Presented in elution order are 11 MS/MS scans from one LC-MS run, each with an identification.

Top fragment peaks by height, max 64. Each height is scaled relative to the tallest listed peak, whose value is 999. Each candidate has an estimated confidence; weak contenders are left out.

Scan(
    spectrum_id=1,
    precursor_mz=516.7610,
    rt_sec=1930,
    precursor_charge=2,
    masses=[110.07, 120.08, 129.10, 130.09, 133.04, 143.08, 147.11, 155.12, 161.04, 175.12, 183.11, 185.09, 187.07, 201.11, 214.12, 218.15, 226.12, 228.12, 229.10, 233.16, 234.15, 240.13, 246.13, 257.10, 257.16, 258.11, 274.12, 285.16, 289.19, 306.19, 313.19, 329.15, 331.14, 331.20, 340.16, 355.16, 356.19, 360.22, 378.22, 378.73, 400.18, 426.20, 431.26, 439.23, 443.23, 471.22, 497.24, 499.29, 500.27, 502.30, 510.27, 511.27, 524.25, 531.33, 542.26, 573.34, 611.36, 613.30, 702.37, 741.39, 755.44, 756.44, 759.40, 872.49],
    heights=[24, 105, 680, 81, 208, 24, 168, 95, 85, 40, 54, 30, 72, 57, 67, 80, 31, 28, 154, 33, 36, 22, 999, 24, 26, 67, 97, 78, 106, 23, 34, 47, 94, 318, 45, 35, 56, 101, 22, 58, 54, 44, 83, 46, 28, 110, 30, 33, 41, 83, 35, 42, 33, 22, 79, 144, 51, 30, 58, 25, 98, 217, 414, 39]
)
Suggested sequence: C(cam)LGEAAAAAAK
P(correct): 99%
Monoisotopic mass: 1031.5070 Da | Precursor neutral mass: 1031.507 Da
Assigned peaks: 129.10 (y1-H2O) | 130.09 (y1-NH3) | 133.04 (a1) | 143.08 (int AA) | 147.11 (y1) | 187.07 (int GE) | 214.12 (int AAA) | 218.15 (y2) | 246.13 (a2) | 258.11 (int GEA) | 274.12 (b2) | 285.16 (int AAAA) | 289.19 (y3) | 329.15 (int GEAA) | 331.14 (b3) | 360.22 (y4) | 431.26 (y5) | 502.30 (y6) | 573.34 (y7) | 702.37 (y8) | 741.39 (y9-H2O) | 759.40 (y9) | 872.49 (y10)

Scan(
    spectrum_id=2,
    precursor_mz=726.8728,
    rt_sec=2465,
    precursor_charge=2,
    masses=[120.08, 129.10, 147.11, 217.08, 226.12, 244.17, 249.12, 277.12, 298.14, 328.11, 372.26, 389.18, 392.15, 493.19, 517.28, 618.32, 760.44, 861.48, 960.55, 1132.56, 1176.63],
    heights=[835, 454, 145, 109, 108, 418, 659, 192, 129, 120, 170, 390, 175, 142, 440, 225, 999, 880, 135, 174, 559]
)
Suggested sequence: FEDTVTPQYKPK
P(correct): 99%
Monoisotopic mass: 1451.7296 Da | Precursor neutral mass: 1451.731 Da
Assigned peaks: 120.08 (immonium F) | 129.10 (y1-H2O) | 147.11 (y1) | 217.08 (int DT) | 226.12 (int PQ) | 244.17 (y2) | 249.12 (a2) | 277.12 (b2) | 372.26 (y3) | 389.18 (int PQY) | 392.15 (b3) | 493.19 (b4) | 517.28 (int PQYK) | 760.44 (y6) | 861.48 (y7) | 960.55 (y8) | 1176.63 (y10)

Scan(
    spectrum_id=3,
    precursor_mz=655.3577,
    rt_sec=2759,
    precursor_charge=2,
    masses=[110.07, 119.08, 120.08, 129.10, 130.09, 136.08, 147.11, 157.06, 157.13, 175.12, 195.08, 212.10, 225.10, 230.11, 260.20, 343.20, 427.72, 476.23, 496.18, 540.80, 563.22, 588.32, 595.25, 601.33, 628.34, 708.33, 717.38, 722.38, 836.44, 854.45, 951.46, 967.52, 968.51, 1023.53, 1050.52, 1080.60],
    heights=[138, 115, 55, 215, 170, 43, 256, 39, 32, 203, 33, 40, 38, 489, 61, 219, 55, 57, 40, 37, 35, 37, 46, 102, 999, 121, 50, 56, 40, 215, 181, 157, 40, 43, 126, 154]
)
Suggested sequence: TQLLHENDVIK
P(correct): 99%
Monoisotopic mass: 1308.7038 Da | Precursor neutral mass: 1308.701 Da
Assigned peaks: 110.07 (immonium H) | 129.10 (y1-H2O) | 130.09 (y1-NH3) | 147.11 (y1) | 212.10 (b2-H2O) | 230.11 (b2) | 260.20 (y2) | 343.20 (b3) | 427.72 (y7^2+) | 476.23 (b8^2+) | 540.80 (y9^2+) | 588.32 (y5) | 717.38 (y6) | 722.38 (b6) | 836.44 (b7) | 854.45 (y7) | 951.46 (b8) | 967.52 (y8) | 1050.52 (b9) | 1080.60 (y9)

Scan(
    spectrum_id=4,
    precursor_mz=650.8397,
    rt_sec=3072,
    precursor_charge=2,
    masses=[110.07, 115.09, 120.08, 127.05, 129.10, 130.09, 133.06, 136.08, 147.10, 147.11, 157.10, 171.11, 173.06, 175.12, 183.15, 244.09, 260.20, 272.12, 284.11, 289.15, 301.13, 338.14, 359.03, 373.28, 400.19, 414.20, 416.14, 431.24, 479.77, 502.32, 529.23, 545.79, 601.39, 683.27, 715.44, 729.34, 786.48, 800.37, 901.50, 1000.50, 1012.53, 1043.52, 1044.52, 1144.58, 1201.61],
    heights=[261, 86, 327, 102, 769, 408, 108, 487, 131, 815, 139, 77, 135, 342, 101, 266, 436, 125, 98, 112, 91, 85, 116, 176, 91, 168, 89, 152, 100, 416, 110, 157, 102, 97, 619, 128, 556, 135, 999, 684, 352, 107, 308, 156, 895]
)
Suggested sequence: VGDQDANVEILK
P(correct): 99%
Monoisotopic mass: 1299.6670 Da | Precursor neutral mass: 1299.665 Da
Assigned peaks: 129.10 (a2) | 130.09 (y1-NH3) | 147.11 (y1) | 157.10 (b2) | 173.06 (int GD) | 244.09 (int DQ) | 260.20 (y2) | 272.12 (b3) | 373.28 (y3) | 400.19 (b4) | 414.20 (int ANVE) | 416.14 (int GDQD) | 502.32 (y4) | 601.39 (y5) | 683.27 (b7-NH3) | 715.44 (y6) | 786.48 (y7) | 901.50 (y8) | 1012.53 (y9-NH3) | 1144.58 (y10) | 1201.61 (y11)

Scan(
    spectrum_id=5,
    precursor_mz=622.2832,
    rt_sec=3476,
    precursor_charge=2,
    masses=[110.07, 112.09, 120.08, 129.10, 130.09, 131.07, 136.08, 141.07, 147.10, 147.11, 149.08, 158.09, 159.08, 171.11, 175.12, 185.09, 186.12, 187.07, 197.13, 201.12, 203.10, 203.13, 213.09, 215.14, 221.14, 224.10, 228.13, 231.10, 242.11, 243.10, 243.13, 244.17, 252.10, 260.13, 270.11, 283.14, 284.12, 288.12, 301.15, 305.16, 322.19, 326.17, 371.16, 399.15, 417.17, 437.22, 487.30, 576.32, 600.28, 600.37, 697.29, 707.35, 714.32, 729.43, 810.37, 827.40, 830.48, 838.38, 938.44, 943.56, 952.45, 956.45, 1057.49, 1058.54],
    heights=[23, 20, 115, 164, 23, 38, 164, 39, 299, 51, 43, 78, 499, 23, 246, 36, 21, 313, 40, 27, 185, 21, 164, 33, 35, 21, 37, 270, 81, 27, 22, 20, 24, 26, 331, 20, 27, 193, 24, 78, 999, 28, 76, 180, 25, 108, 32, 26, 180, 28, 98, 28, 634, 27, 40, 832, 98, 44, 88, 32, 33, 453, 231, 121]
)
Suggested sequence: DATELNYDFR
P(correct): 99%
Monoisotopic mass: 1242.5517 Da | Precursor neutral mass: 1242.552 Da
Assigned peaks: 112.09 (immonium R-NH3) | 120.08 (immonium F) | 136.08 (immonium Y) | 158.09 (y1-NH3) | 159.08 (a2) | 175.12 (y1) | 187.07 (b2) | 203.10 (int TE-CO) | 213.09 (int TE-H2O) | 215.14 (int EL-CO) | 228.13 (int LN) | 231.10 (int TE) | 243.13 (int EL) | 260.13 (a3) | 270.11 (b3-H2O) | 288.12 (b3) | 305.16 (y2-NH3) | 322.19 (y2) | 399.15 (b4-H2O) | 417.17 (b4) | 437.22 (y3) | 600.28 (y4) | 697.29 (y5-NH3) | 714.32 (y5) | 810.37 (y6-NH3) | 827.40 (y6) | 938.44 (y7-H2O) | 956.45 (y7) | 1057.49 (y8)

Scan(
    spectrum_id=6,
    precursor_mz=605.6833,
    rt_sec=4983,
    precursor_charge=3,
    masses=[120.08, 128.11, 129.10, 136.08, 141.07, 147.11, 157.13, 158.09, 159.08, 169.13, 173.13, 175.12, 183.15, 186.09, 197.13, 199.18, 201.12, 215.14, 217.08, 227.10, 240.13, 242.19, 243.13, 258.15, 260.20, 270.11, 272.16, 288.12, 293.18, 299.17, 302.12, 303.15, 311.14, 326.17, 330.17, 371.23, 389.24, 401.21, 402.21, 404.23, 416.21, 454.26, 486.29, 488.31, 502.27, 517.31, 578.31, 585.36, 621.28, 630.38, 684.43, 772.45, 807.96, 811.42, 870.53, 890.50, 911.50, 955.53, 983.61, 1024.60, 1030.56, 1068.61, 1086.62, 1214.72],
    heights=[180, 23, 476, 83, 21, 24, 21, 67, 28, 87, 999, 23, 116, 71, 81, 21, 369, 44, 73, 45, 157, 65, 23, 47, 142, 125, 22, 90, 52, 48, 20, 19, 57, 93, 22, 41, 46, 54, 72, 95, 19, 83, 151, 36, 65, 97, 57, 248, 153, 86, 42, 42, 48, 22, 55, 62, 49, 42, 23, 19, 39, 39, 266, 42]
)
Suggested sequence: SLASELKPVTGFPVEKL
P(correct): 99%
Monoisotopic mass: 1814.0190 Da | Precursor neutral mass: 1814.028 Da
Assigned peaks: 120.08 (immonium F) | 141.07 (int AS-H2O) | 159.08 (int AS) | 169.13 (int PV-CO) | 173.13 (a2) | 197.13 (int PV) | 201.12 (b2) | 215.14 (int EL-CO) | 217.08 (int SE) | 240.13 (int EK-H2O) | 242.19 (y2-H2O) | 243.13 (int EL) | 258.15 (int EK) | 260.20 (y2) | 270.11 (int ASE-H2O) | 272.16 (b3) | 288.12 (int ASE) | 293.18 (y5^2+) | 326.17 (int PVE) | 330.17 (int SEL) | 371.23 (y3-H2O) | 389.24 (y3) | 401.21 (int LASE) | 454.26 (b9-H2O^2+) | 488.31 (y4) | 502.27 (int PVTGF) | 585.36 (y5) | 807.96 (y15^2+) | 890.50 (y8) | 1068.61 (y10-H2O) | 1086.62 (y10) | 1214.72 (y11)

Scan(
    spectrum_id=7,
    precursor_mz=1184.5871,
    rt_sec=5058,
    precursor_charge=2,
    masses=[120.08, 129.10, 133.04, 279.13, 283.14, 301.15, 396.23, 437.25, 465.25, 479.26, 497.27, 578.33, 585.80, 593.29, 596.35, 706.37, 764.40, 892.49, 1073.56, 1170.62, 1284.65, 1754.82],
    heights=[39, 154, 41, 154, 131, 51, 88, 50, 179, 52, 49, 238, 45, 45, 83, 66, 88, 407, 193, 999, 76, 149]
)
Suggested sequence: GAATLTVC(cam)FYNPPGNVIGEKPY
P(correct): 90%
Monoisotopic mass: 2367.1569 Da | Precursor neutral mass: 2367.160 Da
Assigned peaks: 120.08 (immonium F) | 133.04 (immonium C(cam)) | 279.13 (y2) | 283.14 (b4-H2O) | 301.15 (b4) | 396.23 (b5-H2O) | 465.25 (int PPGNV) | 497.27 (b6-H2O) | 578.33 (int PPGNVI) | 585.80 (y11^2+) | 593.29 (y5) | 596.35 (b7-H2O) | 706.37 (y6) | 1073.56 (y10) | 1170.62 (y11) | 1284.65 (y12) | 1754.82 (y15)

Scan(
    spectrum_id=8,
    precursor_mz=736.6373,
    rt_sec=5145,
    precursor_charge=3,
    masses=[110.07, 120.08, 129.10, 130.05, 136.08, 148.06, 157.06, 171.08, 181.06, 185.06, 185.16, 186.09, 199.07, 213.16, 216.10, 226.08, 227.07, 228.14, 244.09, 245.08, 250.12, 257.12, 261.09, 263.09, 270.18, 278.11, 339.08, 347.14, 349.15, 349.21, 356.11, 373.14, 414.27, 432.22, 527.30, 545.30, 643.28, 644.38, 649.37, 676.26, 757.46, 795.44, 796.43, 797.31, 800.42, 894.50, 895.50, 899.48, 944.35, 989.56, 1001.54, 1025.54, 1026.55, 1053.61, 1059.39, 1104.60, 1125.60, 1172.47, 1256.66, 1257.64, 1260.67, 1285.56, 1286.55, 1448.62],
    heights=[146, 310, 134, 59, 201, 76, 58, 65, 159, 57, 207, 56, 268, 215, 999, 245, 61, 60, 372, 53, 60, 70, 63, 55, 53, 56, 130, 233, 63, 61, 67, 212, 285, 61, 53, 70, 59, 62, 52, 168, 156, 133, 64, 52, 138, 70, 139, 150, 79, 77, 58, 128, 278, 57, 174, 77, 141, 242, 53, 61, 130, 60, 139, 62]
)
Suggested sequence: NEEMAANYLLDHMHEFDE
P(correct): 99%
Monoisotopic mass: 2206.8936 Da | Precursor neutral mass: 2206.890 Da
Assigned peaks: 110.07 (immonium H) | 120.08 (immonium F) | 130.05 (y1-H2O) | 136.08 (immonium Y) | 148.06 (y1) | 186.09 (int AN) | 216.10 (a2) | 226.08 (b2-H2O) | 227.07 (b2-NH3) | 244.09 (b2) | 245.08 (y2-H2O) | 250.12 (int NY-CO) | 257.12 (int AAN) | 261.09 (int EM) | 263.09 (y2) | 278.11 (int NY) | 349.15 (int ANY) | 356.11 (b3-NH3) | 373.14 (b3) | 643.28 (y10^2+) | 676.26 (y5) | 944.35 (y7) | 1059.39 (y8) | 1172.47 (y9) | 1285.56 (y10) | 1448.62 (y11)

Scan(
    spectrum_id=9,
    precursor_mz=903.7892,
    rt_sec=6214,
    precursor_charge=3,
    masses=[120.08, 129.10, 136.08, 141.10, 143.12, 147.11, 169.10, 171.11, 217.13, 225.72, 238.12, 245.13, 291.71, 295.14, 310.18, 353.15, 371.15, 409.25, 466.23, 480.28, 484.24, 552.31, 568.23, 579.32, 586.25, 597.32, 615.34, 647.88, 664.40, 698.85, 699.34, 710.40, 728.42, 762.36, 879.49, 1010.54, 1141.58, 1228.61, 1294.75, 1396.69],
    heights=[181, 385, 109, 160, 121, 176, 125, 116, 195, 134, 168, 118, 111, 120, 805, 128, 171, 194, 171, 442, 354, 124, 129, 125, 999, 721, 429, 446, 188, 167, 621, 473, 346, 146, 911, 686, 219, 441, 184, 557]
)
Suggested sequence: EGTTLLLPTNASDPASMMSQALAVYK
P(correct): 90%
Monoisotopic mass: 2708.3401 Da | Precursor neutral mass: 2708.346 Da
Assigned peaks: 129.10 (y1-H2O) | 136.08 (immonium Y) | 141.10 (int PA-CO) | 143.12 (int AV-CO) | 147.11 (y1) | 169.10 (int PA) | 171.11 (int AV) | 310.18 (y2) | 371.15 (b4-H2O) | 409.25 (y3) | 480.28 (y4) | 484.24 (b5-H2O) | 586.25 (int PTNASD) | 597.32 (b6-H2O) | 615.34 (b6) | 664.40 (y6) | 698.85 (y13^2+) | 710.40 (b7-H2O) | 728.42 (b7) | 879.49 (y8) | 1010.54 (y9) | 1141.58 (y10) | 1228.61 (y11) | 1396.69 (y13)

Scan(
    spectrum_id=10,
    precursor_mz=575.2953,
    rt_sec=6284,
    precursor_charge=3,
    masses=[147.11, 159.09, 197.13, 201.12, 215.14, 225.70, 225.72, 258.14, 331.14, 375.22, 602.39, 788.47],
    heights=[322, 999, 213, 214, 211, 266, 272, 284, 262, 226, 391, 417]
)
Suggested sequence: MAQYAEELWTLLQK
P(correct): 90%
Monoisotopic mass: 1722.8651 Da | Precursor neutral mass: 1722.864 Da
Assigned peaks: 147.11 (y1) | 159.09 (immonium W) | 197.13 (int TL-H2O) | 215.14 (int TL) | 258.14 (y2-NH3) | 331.14 (b3) | 602.39 (y5) | 788.47 (y6)

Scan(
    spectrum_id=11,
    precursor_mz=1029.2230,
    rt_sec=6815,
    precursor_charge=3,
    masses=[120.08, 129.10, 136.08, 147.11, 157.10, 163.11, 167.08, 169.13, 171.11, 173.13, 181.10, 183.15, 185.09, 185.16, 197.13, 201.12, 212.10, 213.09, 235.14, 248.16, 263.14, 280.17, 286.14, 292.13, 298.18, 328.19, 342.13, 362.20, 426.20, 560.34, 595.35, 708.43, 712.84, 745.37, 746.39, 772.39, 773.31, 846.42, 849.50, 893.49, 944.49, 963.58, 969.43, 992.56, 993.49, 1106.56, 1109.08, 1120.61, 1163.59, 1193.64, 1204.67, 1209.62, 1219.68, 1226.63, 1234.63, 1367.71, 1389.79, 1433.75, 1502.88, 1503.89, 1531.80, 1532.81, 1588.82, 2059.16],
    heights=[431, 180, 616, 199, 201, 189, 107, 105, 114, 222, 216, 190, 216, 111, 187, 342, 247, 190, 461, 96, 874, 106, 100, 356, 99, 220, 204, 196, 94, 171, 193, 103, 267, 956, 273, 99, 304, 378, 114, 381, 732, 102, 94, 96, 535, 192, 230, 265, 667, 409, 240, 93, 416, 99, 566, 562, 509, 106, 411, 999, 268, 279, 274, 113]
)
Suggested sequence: IVDLATLTGAC(cam)VVALGPSIAGIFTPSDDLAK
P(correct): 90%
Monoisotopic mass: 3084.6417 Da | Precursor neutral mass: 3084.647 Da
Assigned peaks: 120.08 (immonium F) | 129.10 (y1-H2O) | 147.11 (y1) | 185.16 (a2) | 201.12 (y2-NH3) | 280.17 (int PSI-H2O) | 286.14 (int TPS) | 298.18 (int PSI) | 328.19 (b3) | 362.20 (int IFT) | 595.35 (b6-H2O) | 708.43 (b7-H2O) | 745.37 (y7) | 846.42 (y8) | 993.49 (y9) | 1106.56 (y10) | 1163.59 (y11) | 1234.63 (y12) | 1531.80 (y15) | 1532.81 (y15 iso1) | 1588.82 (y16)

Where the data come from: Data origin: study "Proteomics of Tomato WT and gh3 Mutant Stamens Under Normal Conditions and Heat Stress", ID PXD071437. Sample species: Solanum lycopersicum. Recorded for this sample: strain: Micro-Tom; material: stamens from 10 mm floral buds. Digestion enzyme: trypsin. These spectra were measured on Q Exactive.